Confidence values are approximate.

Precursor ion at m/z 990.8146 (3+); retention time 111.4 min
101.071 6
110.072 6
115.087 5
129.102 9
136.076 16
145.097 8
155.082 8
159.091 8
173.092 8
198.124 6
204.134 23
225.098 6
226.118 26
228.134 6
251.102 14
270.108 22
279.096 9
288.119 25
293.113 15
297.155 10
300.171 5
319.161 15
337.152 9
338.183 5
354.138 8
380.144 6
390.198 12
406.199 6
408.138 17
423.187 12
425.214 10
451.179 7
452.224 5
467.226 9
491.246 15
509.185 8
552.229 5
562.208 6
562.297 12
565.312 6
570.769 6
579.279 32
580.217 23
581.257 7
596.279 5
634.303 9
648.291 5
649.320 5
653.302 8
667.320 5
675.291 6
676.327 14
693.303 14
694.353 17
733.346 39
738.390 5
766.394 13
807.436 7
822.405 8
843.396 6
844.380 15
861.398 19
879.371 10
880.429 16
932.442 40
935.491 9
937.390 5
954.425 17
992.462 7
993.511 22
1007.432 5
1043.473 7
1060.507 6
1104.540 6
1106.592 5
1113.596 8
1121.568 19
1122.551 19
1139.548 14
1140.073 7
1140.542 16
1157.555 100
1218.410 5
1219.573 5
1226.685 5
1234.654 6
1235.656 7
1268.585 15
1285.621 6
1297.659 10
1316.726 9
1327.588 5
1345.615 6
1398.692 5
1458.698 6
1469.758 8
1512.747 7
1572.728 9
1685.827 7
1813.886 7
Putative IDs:
* ATDYEIWLESHINIQPQAQGNATAN[Deamidated]GK: 0.99
Monoisotopic mass: 2969.4155 Da
Mass error: +2.2 ppm
Bonds covered: 21 of 26
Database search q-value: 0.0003
Observed mass: 2969.422 Da
Residues whose order the peaks leave open: A1-T2, E9-H11, N21-A22, G26-K27
Annotated peaks:
- y2, 204.13
- y3, 319.16
- y4, 390.20
- y5, 491.25
- y7, 676.33
- y8, 733.35
- y9, 861.40
- y10, 932.44
- y11, 1060.51
- y12, 1157.56
- y12 2+, 579.28
- y13, 1285.62
- y14, 1398.69
- y15, 1512.75
- y21 2+, 1139.55
- b2, 173.09
- b3, 288.12
- b4, 451.18
- b5, 580.22
- b6, 693.30
- b7, 879.37
- b8, 992.46
- b11, 1345.62
- b12, 1458.70
- b13, 1572.73
- b14, 1685.83
- b14 2+, 843.40
- b15, 1813.89
- y1-H2O, 129.10
- y9-NH3, 844.38
- y11-NH3, 1043.47
- y12-NH3, 1140.54
- y12-NH3 2+, 570.77
- y13-NH3, 1268.59
- y13-H2O 2+, 634.30
- b2-H2O, 155.08
- b3-H2O, 270.11
- b5-H2O, 562.21
- b6-H2O, 675.29
- b11-H2O, 1327.59
- a2, 145.10
- a4, 423.19
- a5, 552.23
- int(QP-CO), 198.12
- int(SH), 225.10
- int(QP), 226.12
- int(IN), 228.13
- int(DY-CO), 251.10
- int(DY), 279.10
- int(YE), 293.11
- int(PQA), 297.16
- int(IW), 300.17
- int(SHI), 338.18
- int(ESH), 354.14
- int(TDY), 380.14
- int(YEI), 406.20
- int(DYE), 408.14
- int(QPQA), 425.21
- int(SHIN), 452.22
- int(LESH), 467.23
- int(TDYE), 509.19
- int(PQAQGN), 596.28
- Q immonium, 101.07
- H immonium, 110.07
- Y immonium, 136.08
- W immonium, 159.09

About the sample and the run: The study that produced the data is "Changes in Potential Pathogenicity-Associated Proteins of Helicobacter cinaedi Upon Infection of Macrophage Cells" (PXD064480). The sample material stems from Helicobacter cinaedi CCUG 18818 = ATCC BAA-847. Digest: trypsin. Data acquired on Q Exactive HF.